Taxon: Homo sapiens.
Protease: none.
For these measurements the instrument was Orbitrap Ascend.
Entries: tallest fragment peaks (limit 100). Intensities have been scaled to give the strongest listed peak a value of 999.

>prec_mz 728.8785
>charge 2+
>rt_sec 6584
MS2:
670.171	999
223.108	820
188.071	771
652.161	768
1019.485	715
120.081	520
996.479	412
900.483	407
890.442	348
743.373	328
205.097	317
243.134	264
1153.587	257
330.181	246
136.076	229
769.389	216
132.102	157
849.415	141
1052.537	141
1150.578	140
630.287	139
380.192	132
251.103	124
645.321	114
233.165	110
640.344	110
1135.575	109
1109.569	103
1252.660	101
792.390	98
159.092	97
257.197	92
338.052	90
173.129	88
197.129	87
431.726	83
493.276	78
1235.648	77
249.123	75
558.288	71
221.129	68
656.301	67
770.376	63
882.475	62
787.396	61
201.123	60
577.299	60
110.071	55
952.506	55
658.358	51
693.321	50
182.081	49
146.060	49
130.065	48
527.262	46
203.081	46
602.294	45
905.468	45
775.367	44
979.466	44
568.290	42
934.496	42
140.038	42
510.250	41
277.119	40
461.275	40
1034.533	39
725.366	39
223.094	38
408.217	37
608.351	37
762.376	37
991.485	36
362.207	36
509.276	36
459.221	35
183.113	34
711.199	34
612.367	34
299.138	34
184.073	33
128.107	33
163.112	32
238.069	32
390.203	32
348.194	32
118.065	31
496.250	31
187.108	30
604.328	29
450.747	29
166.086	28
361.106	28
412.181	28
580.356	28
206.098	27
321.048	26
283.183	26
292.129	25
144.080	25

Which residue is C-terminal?
W = tryptophan.

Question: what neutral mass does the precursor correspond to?
Computed: 1455.742 Da. Method: (m/z − 1.00728) × 2.

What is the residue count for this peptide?
12 residues long.

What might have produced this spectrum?
VTFLFSKENSVW, probability 0.99

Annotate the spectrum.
[(120.08, "Imm-F"), (159.09, "Imm-W"), (173.13, "a_2"), (183.11, "b_2-H2O"), (201.12, "b_2"), (205.10, "y_1"), (330.18, "b_3-H2O"), (348.19, "b_3"), (362.21, "int. TFL"), (459.22, "int. SKEN"), (461.28, "b_4"), (509.28, "int. TFLF"), (568.29, "b_10-H2O^2+"), (577.30, "b_10^2+"), (608.35, "b_5"), (762.38, "y_6"), (849.42, "y_7"), (934.50, "b_8-H2O"), (952.51, "b_8"), (979.47, "y_8-NH3"), (996.48, "y_8"), (1109.57, "y_9"), (1135.58, "b_10-H2O"), (1153.59, "b_10"), (1235.65, "b_11-NH3"), (1252.66, "b_11")]

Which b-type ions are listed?
b2, b3, b4, b5, b8, b10 and b11.

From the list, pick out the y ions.
y1, y6, y7, y8 and y9.